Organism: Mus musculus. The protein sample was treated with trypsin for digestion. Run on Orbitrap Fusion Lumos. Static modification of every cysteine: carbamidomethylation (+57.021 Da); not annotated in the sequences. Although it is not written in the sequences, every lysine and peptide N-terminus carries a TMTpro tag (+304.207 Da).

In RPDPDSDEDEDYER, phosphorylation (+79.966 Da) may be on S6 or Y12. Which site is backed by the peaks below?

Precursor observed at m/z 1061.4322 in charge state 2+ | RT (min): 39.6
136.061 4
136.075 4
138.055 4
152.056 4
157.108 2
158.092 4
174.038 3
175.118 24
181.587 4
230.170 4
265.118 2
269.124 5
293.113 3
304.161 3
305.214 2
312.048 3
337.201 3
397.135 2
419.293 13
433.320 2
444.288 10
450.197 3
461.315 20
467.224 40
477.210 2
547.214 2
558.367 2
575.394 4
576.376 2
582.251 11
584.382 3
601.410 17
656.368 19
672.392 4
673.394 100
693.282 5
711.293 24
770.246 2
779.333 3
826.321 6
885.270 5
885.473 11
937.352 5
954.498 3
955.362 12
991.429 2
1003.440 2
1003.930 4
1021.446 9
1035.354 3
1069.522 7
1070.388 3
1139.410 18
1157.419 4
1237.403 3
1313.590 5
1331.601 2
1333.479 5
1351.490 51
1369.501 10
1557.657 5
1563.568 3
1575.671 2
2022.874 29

The residue carrying it is S6: RPDPDS(ph)DEDEDYER. y3 at 467.224, y5 at 711.293 and y7 at 955.362 can be explained by S6 but not by Y12.

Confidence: 99%
Ions assigned: 175.12 is y1; 304.16 is y2; 467.22 is y3; 582.25 is y4; 711.29 is y5; 826.32 is y6; 955.36 is y7; 1070.39 is y8; 461.32 is b1; 558.37 is b2; 673.39 is b3; 885.47 is b5; 157.11 is y1-H2O; 158.09 is y1-NH3; 450.20 is y3-NH3; 693.28 is y5-H2O; 937.35 is y7-H2O; 1139.41 is y9-H3PO4; 1351.49 is y11-H3PO4; 1563.57 is y13-H3PO4; 656.37 is b3-NH3; 954.50 is b6-H3PO4; 1069.52 is b7-H3PO4; 1313.59 is b9-H3PO4; 1557.66 is b11-H3PO4; 779.33 is b11-H3PO4++; 433.32 is a1; 265.12 is int. YE-CO; 293.11 is int. YE; 136.08 is imm(Y); 305.21 is cleaved tag